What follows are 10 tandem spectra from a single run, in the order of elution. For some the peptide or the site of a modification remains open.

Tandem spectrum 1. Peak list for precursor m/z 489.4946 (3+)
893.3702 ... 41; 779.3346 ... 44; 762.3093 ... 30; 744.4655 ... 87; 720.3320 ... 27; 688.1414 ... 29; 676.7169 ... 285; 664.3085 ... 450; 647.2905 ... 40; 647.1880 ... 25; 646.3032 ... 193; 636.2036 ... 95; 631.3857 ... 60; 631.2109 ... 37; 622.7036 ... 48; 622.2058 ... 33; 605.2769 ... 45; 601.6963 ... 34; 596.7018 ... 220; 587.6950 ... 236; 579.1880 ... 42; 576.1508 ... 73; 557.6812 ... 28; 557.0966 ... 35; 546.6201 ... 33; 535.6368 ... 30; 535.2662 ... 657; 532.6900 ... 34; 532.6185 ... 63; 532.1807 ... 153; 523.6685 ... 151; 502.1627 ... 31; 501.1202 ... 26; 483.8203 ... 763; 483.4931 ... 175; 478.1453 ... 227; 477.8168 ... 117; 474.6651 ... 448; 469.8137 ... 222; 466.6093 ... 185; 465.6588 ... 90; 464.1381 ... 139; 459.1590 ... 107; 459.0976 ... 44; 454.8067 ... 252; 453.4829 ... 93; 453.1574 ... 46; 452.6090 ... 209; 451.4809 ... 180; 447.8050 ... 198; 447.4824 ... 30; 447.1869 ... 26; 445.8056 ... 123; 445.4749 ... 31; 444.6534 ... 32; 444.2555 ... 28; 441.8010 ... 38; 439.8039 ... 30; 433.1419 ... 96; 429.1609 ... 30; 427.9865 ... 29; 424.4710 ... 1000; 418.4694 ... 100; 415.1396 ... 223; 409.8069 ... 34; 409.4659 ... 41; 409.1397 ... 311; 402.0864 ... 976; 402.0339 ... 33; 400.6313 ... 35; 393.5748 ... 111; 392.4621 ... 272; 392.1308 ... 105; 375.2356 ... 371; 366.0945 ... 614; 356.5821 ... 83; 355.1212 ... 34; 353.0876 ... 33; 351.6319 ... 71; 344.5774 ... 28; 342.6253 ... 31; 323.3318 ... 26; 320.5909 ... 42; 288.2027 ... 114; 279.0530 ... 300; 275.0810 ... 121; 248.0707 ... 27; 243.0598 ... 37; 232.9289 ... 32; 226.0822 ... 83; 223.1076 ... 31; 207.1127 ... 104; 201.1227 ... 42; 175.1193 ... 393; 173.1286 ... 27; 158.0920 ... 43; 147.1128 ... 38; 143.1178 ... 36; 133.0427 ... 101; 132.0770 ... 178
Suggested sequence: NC[+57.0215]EDMDEC[+57.0215]SIR with a calcium ion in place of two protons (+37.947 Da); the site is not settled, probability 90%
Precursor neutral mass: 1465.462 Da
Fragment assignments:
m/z 133.0427: immonium C(cam)
m/z 158.0920: y1-17
m/z 175.1193: y1
m/z 275.0810: b2
m/z 288.2027: y2
m/z 355.1212: y8^3+
m/z 375.2356: y3
m/z 451.4809: y10^3+
m/z 483.4931: precursor-18^3+
m/z 483.8203: precursor-17^3+
m/z 523.6685: y8-17^2+
m/z 532.1807: y8^2+
m/z 535.2662: y4
m/z 557.0966: b4
m/z 587.6950: y9-18^2+
m/z 596.7018: y9^2+
m/z 646.3032: y5-18
m/z 647.2905: y5-17
m/z 664.3085: y5
m/z 676.7169: y10^2+
m/z 688.1414: b5
m/z 762.3093: y6-17
m/z 779.3346: y6

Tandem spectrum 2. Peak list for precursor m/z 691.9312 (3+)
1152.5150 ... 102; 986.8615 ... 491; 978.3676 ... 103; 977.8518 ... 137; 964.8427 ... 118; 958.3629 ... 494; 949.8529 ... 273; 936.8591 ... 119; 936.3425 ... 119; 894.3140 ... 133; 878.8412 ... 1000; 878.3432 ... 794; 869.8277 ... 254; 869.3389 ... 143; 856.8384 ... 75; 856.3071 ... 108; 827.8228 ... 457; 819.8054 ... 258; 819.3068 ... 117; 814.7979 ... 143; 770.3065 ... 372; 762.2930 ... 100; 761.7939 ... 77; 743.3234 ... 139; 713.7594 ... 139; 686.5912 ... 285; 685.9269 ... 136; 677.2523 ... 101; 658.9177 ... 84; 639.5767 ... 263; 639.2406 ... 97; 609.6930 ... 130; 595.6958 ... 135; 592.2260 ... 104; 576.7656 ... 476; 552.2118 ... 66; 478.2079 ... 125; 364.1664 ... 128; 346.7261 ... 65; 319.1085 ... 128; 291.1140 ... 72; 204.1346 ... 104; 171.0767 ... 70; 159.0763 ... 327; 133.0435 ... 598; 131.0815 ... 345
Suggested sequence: TGC[+57.0215]TDINEC[+57.0215]EIGAHNC[+57.0215]GK with a calcium ion in place of two protons (+37.947 Da) (unlocalised), probability 90%
Precursor neutral mass: 2072.772 Da
Fragment assignments:
m/z 131.0815: a2
m/z 133.0435: immonium C(cam)
m/z 159.0763: b2
m/z 204.1346: y2
m/z 291.1140: a3
m/z 319.1085: b3
m/z 364.1664: y3
m/z 478.2079: y4
m/z 592.2260: y10^2+
m/z 639.2406: y16^3+
m/z 685.9269: precursor-18^3+
m/z 713.7594: y12^2+
m/z 743.3234: y7
m/z 761.7939: y13-17^2+
m/z 762.2930: y13-17^2+ iso1
m/z 770.3065: y13^2+
m/z 819.3068: y14-17^2+
m/z 827.8228: y14^2+
m/z 869.3389: y15-18^2+
m/z 869.8277: y15-17^2+
m/z 878.3432: y15^2+
m/z 878.8412: y15^2+ iso1
m/z 949.8529: y16-17^2+
m/z 958.3629: y16^2+
m/z 977.8518: y17-18^2+
m/z 978.3676: y17-17^2+
m/z 986.8615: y17^2+

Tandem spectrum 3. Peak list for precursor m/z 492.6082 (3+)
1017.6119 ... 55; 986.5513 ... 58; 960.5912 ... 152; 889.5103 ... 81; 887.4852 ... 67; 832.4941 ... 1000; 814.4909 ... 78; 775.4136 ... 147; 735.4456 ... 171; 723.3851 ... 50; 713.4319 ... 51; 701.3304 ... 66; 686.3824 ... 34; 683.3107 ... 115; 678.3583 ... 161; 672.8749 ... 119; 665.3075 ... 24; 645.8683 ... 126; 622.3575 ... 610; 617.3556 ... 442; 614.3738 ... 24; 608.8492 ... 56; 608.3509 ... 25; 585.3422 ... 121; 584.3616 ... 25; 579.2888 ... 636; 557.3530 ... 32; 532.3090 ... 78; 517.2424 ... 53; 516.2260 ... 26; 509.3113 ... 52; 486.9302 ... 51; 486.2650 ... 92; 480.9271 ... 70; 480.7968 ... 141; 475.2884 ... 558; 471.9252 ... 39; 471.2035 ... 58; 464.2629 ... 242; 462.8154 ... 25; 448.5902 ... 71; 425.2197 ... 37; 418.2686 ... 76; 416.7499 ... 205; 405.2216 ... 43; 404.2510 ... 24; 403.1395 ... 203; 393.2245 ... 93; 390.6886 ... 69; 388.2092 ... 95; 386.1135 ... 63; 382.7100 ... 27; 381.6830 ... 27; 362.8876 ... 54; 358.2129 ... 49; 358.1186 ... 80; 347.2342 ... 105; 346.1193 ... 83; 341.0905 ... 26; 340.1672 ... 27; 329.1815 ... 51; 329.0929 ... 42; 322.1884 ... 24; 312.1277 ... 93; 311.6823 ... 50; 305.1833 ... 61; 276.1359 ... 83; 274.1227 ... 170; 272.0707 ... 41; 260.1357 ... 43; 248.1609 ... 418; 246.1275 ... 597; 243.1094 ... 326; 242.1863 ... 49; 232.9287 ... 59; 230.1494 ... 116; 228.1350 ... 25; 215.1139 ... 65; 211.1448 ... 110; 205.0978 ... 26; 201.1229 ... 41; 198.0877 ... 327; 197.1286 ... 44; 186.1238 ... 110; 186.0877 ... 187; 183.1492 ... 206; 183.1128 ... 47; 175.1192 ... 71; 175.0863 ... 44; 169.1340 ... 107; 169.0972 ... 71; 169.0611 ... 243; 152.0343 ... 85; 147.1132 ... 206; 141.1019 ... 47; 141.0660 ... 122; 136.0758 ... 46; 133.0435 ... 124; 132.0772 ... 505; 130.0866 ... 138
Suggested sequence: [+57.0215]-GQC[+57.0215]IKPLFGAVTK, probability 65%; or something else, probability 35%
Precursor neutral mass: 1474.803 Da
Fragment assignments:
m/z 130.0866: y1-17
m/z 133.0435: immonium C(cam)
m/z 147.1132: y1
m/z 183.1492: PL-28 internal
m/z 201.1229: y4-17^2+
m/z 205.0978: FG internal
m/z 211.1448: PL internal
m/z 215.1139: a2
m/z 228.1350: GAV internal
m/z 230.1494: y2-18
m/z 242.1863: IK internal
m/z 243.1094: b2
m/z 246.1275: C[+57.0215]I-28 internal
m/z 248.1609: y2
m/z 274.1227: C[+57.0215]I internal
m/z 276.1359: FGA internal
m/z 311.6823: y6^2+
m/z 329.1815: GAVT internal
m/z 358.2129: PLF internal
m/z 386.1135: b3-17
m/z 403.1395: b3
m/z 416.7499: y8^2+
m/z 418.2686: y4
m/z 475.2884: y5
m/z 480.7968: y9^2+
m/z 486.9302: precursor-17^3+
m/z 516.2260: b4
m/z 585.3422: PLFGAV internal
m/z 608.3509: y11-18^2+
m/z 608.8492: y11-17^2+
m/z 617.3556: y11^2+
m/z 622.3575: y6
m/z 672.8749: y12-17^2+
m/z 735.4456: y7
m/z 814.4909: y8-18
m/z 832.4941: y8
m/z 960.5912: y9

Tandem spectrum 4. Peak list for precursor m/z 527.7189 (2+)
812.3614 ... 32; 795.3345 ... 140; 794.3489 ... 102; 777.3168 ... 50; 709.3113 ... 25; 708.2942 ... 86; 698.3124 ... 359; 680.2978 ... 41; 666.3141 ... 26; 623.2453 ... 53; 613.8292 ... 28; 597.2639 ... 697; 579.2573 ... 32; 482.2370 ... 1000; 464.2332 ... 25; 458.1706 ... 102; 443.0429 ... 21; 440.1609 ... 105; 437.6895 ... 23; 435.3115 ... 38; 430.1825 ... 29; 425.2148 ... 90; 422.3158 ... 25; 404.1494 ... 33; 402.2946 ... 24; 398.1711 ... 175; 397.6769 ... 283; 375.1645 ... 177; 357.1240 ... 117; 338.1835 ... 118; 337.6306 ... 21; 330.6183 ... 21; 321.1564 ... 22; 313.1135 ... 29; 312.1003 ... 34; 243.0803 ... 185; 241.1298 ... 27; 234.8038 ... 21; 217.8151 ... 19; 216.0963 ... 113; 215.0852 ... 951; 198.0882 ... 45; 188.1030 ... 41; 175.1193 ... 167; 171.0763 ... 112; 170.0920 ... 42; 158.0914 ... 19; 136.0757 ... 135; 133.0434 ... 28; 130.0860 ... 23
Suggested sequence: C[+39.9949]VNTDGSYR, probability 75%; or something else, probability 25%
Precursor neutral mass: 1053.423 Da
Fragment assignments:
m/z 136.0757: immonium Y
m/z 158.0914: y1-17
m/z 175.1193: y1
m/z 188.1030: NT-28 internal
m/z 198.0882: NT-18 internal
m/z 215.0852: a2
m/z 216.0963: NT internal
m/z 243.0803: b2
m/z 321.1564: y2-17
m/z 338.1835: y2
m/z 357.1240: b3
m/z 397.6769: y7-18^2+
m/z 398.1711: y7-17^2+
m/z 425.2148: y3
m/z 440.1609: b4-18
m/z 458.1706: b4
m/z 482.2370: y4
m/z 579.2573: y5-18
m/z 597.2639: y5
m/z 680.2978: y6-18
m/z 698.3124: y6
m/z 794.3489: y7-18
m/z 795.3345: y7-17
m/z 812.3614: y7

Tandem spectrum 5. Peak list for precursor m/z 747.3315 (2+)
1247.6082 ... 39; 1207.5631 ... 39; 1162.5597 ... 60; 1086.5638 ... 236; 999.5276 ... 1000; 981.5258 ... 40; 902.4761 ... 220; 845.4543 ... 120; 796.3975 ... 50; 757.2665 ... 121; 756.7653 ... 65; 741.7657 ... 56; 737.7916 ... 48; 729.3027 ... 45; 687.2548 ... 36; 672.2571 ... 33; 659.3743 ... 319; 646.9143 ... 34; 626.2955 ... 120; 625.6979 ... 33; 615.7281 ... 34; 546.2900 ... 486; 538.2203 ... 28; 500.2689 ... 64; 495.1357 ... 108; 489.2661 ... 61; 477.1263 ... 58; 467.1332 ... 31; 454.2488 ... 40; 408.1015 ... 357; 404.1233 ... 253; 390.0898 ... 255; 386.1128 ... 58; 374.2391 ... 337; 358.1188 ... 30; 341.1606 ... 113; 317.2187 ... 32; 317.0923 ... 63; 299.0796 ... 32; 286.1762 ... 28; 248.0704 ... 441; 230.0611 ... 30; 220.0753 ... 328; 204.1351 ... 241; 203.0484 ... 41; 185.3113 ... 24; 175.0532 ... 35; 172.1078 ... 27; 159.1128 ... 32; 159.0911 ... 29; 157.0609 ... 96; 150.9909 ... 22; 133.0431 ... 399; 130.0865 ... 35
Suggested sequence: no reliable match
Precursor neutral mass: 1492.648 Da

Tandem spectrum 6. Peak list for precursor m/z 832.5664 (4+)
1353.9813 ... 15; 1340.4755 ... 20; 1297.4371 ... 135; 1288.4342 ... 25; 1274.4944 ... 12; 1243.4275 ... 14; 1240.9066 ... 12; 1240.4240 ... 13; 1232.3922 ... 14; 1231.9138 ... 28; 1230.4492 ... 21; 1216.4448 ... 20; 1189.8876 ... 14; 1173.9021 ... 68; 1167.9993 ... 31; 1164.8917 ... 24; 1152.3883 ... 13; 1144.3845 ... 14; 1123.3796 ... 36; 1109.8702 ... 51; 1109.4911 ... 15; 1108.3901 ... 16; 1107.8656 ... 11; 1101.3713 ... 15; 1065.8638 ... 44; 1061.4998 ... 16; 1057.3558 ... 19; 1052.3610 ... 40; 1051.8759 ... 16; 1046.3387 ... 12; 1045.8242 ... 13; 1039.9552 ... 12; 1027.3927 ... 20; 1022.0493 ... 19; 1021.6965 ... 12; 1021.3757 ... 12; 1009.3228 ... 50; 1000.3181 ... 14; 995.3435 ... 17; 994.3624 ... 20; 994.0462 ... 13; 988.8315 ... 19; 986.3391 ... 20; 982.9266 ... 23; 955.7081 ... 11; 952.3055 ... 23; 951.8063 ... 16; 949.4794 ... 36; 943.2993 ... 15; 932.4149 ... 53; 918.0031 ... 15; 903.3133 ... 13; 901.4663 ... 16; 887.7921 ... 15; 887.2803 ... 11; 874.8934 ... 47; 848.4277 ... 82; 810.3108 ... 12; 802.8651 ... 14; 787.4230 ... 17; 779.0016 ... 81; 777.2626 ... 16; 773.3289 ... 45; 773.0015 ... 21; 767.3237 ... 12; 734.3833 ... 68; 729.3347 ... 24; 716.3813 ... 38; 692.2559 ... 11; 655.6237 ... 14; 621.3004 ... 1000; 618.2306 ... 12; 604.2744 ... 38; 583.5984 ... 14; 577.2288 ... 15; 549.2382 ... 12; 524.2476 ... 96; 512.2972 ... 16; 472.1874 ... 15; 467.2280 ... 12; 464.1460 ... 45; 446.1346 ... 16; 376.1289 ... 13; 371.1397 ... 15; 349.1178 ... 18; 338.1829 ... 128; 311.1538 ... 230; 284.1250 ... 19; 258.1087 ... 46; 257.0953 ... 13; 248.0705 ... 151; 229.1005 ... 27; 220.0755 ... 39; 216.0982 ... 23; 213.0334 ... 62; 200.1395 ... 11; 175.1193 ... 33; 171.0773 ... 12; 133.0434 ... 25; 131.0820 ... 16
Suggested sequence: SC[+57.0215]TDIDEC[+57.0215]EDNPNIC[+57.0215]DGGQC[+57.0215]TNIPGEYR, carrying a calcium ion in place of two protons (+37.947 Da) at an undetermined site, probability 90%
Precursor neutral mass: 3326.236 Da
Fragment assignments:
m/z 133.0434: immonium C(cam)
m/z 175.1193: y1
m/z 216.0982: TN internal
m/z 220.0755: a2
m/z 248.0705: b2
m/z 284.1250: PGE internal
m/z 311.1538: y5^2+
m/z 338.1829: y2
m/z 349.1178: b3
m/z 376.1289: C[+57.0215]TN internal
m/z 446.1346: b4-18
m/z 464.1460: b4
m/z 467.2280: y3
m/z 524.2476: y4
m/z 549.2382: a5
m/z 577.2288: b5
m/z 604.2744: y5-17
m/z 621.3004: y5
m/z 692.2559: b6
m/z 734.3833: y6
m/z 848.4277: y7
m/z 949.4794: y8

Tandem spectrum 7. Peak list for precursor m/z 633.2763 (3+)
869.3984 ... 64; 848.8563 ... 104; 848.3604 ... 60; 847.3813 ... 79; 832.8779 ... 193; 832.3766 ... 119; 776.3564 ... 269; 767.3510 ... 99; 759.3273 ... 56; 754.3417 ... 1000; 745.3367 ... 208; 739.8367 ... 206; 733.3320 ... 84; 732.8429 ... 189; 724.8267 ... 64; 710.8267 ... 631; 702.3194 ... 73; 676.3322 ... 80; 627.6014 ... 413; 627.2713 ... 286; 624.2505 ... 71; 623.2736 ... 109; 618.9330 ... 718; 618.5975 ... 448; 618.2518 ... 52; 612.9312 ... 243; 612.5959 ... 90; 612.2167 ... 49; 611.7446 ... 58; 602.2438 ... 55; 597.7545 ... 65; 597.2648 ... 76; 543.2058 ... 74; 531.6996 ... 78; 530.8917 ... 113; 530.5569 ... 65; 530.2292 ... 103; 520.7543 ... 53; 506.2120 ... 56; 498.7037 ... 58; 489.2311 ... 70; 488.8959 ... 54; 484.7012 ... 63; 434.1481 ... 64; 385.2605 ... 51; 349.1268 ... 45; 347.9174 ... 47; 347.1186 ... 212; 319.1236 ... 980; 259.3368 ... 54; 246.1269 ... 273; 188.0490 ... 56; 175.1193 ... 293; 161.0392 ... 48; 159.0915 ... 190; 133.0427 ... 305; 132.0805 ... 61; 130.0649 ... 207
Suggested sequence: C[+57.0215]WSPGVTVAPEMC[+57.0215]PIR with a calcium ion in place of two protons (+37.947 Da) (unlocalised), probability 40%; or something else, probability 60%
Precursor neutral mass: 1896.807 Da
Fragment assignments:
m/z 133.0427: a1
m/z 159.0915: immonium W
m/z 175.1193: y1
m/z 319.1236: a2
m/z 347.1186: b2
m/z 385.2605: y3
m/z 434.1481: b3
m/z 488.8959: y13^3+
m/z 489.2311: y13^3+ iso1
m/z 506.2120: y8^2+
m/z 597.2648: y10-18^2+
m/z 597.7545: y10-17^2+
m/z 627.2713: precursor-18^3+
m/z 627.6014: precursor-17^3+
m/z 676.3322: y5
m/z 732.8429: y13^2+
m/z 767.3510: y14-18^2+
m/z 776.3564: y14^2+
m/z 869.3984: y15^2+

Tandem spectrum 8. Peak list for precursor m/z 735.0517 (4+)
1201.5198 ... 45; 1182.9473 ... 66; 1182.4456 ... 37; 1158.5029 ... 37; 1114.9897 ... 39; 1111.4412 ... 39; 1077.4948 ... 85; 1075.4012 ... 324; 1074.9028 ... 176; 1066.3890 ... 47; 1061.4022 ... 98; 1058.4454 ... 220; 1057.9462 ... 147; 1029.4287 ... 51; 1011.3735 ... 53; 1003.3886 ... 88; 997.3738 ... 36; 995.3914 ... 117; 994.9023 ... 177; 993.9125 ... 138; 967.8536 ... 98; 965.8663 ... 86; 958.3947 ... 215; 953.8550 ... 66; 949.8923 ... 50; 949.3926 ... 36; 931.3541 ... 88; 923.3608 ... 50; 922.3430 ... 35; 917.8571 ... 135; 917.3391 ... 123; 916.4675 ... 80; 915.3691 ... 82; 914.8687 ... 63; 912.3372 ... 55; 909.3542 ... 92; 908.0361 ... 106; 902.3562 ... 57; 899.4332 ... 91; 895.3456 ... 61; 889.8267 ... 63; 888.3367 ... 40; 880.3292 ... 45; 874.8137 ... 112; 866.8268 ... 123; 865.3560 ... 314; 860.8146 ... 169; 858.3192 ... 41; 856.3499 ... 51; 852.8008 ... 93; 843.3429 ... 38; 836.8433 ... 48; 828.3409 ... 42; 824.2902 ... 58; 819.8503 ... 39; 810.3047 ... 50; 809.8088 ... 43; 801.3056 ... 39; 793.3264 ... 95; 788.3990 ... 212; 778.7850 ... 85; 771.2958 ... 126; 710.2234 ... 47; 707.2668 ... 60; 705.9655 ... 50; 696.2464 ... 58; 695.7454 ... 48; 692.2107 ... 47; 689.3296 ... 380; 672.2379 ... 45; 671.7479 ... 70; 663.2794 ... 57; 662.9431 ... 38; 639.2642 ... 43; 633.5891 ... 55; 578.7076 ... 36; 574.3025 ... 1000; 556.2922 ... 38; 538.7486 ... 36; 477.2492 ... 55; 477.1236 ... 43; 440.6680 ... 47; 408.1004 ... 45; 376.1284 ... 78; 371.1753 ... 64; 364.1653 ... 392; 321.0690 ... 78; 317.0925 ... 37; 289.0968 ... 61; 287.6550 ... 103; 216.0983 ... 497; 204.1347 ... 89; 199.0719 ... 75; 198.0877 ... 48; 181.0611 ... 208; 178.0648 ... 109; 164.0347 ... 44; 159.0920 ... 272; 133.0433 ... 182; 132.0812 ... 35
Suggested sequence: unassigned
Precursor neutral mass: 2936.178 Da

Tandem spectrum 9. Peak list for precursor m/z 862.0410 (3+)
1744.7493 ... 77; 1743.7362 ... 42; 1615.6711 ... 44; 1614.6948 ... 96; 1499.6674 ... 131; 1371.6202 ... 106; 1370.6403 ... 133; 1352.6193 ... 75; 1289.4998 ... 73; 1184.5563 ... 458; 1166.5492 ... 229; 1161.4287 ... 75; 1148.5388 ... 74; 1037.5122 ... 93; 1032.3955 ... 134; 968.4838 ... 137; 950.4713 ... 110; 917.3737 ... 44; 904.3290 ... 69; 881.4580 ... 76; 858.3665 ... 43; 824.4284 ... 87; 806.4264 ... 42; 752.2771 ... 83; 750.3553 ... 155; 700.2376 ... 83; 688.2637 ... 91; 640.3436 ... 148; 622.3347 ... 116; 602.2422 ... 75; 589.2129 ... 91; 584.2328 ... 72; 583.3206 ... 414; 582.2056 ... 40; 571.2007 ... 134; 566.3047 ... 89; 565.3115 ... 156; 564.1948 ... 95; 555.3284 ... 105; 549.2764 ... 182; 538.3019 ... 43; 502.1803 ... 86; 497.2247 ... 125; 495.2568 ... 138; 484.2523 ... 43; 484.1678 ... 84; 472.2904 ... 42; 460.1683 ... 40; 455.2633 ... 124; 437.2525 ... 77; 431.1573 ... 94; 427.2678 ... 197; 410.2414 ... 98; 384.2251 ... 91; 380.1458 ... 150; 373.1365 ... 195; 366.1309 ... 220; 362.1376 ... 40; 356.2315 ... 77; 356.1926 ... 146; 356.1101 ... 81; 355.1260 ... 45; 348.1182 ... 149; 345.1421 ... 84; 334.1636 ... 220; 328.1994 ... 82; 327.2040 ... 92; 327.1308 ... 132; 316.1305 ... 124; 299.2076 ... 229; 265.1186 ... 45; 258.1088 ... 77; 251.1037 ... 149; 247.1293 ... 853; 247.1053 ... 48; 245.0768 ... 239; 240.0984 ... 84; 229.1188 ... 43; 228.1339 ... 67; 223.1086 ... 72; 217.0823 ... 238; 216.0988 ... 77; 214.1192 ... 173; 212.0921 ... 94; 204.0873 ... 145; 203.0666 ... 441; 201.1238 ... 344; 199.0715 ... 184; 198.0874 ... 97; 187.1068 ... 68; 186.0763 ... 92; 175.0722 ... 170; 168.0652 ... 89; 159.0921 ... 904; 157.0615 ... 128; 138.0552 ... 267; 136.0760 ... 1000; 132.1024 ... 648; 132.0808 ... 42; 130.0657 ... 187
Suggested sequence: VGGLGAQGPSGSSEWEDEQSEYSDI, probability 99%
Cleavages seen: 18 of 24; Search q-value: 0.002; Precursor neutral mass: 2583.101 Da; Termini: one end was not made by the enzyme
Fragment assignments:
m/z 132.1024: y1
m/z 136.0760: immonium Y
m/z 157.0615: SS-18 internal
m/z 159.0921: immonium W
m/z 175.0722: SS internal
m/z 198.0874: QS-18 internal
m/z 199.0715: SE-18 internal
m/z 203.0666: SD internal
m/z 214.1192: b3
m/z 216.0988: QS internal
m/z 217.0823: SE internal
m/z 223.1086: YS-28 internal
m/z 228.1339: GGL internal
m/z 229.1188: y2-18
m/z 240.0984: EQ-18 internal
m/z 245.0768: ED internal
m/z 247.1293: y2
m/z 251.1037: YS internal
m/z 258.1088: EQ internal
m/z 299.2076: a4
m/z 316.1305: EW internal
m/z 327.1308: EQS-18 internal
m/z 327.2040: b4
m/z 334.1636: y3
m/z 345.1421: EQS internal
m/z 348.1182: YSD-18 internal
m/z 355.1260: DEQ-18 internal
m/z 356.2315: a5
m/z 362.1376: SEY-18 internal
m/z 366.1309: YSD internal
m/z 373.1365: DEQ internal
m/z 380.1458: SEY internal
m/z 384.2251: b5
m/z 427.2678: a6
m/z 431.1573: WED internal
m/z 437.2525: b6-18
m/z 455.2633: b6
m/z 460.1683: DEQS internal
m/z 497.2247: y4
m/z 502.1803: EDEQ internal
m/z 555.3284: a7
m/z 565.3115: b7-18
m/z 583.3206: b7
m/z 622.3347: b8-18
m/z 640.3436: b8
m/z 806.4264: b10-18
m/z 824.4284: b10
m/z 881.4580: b11
m/z 950.4713: b12-18
m/z 968.4838: b12
m/z 1037.5122: b13-18
m/z 1166.5492: b14-18
m/z 1184.5563: b14
m/z 1352.6193: b15-18
m/z 1370.6403: b15
m/z 1499.6674: b16
m/z 1614.6948: b17
m/z 1743.7362: b18
m/z 1744.7493: b18 iso1

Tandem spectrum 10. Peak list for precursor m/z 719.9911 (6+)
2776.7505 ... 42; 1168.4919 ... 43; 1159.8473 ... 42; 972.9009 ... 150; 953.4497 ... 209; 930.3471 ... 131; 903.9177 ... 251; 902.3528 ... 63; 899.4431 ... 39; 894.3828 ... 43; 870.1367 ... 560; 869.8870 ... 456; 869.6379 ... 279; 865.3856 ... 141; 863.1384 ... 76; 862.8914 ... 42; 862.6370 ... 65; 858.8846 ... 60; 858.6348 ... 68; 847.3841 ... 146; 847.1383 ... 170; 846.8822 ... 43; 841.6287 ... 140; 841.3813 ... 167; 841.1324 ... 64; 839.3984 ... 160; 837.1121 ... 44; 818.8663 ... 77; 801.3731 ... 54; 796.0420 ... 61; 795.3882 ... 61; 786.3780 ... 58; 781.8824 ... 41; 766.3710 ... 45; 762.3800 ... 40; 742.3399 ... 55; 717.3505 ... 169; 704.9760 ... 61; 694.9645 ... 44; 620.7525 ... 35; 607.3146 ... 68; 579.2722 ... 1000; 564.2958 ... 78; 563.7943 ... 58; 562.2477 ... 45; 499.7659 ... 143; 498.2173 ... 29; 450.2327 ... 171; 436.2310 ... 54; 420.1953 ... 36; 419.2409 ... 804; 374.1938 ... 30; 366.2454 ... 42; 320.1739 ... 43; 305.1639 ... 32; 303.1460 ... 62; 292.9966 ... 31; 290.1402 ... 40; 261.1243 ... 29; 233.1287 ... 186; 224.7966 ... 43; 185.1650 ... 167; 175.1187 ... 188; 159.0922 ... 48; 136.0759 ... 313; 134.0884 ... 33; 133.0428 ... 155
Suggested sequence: YRPPTFHVQSWYDEVKDFSYPYEHEC[+57.0215]NPYC[+57.0215]PFR with an M+1 precursor, probability 85%; or something else, probability 15%
Cleavages seen: 14 of 32; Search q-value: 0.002; Precursor neutral mass: 4313.903 Da (M+1 peak)
Fragment assignments:
m/z 133.0428: immonium C(cam)
m/z 136.0759: immonium Y
m/z 159.0922: immonium W
m/z 175.1187: y1
m/z 233.1287: YP-28 internal
m/z 261.1243: YP internal
m/z 290.1402: y4^2+
m/z 303.1460: b2-17
m/z 305.1639: y2-17
m/z 320.1739: b2
m/z 419.2409: y3
m/z 420.1953: y6^2+
m/z 450.2327: b7^2+
m/z 499.7659: b8^2+
m/z 562.2477: y4-17
m/z 563.7943: b9^2+
m/z 564.2958: b9^2+ iso1
m/z 579.2722: y4
m/z 607.3146: b10^2+
m/z 742.3399: y5
m/z 762.3800: b6
m/z 781.8824: b12^2+
m/z 839.3984: y6
m/z 899.4431: b7
m/z 903.9177: b14^2+
m/z 953.4497: b15^2+

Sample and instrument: The sample comes from Homo sapiens. Sample details: strain: HEK293T; material: recombinant protein purified from conditioned medium; genotype: wild type; protein: FBN1 N-terminal fragment. Digested with trypsin. MS/MS on Q Exactive, fragmentation by HCD.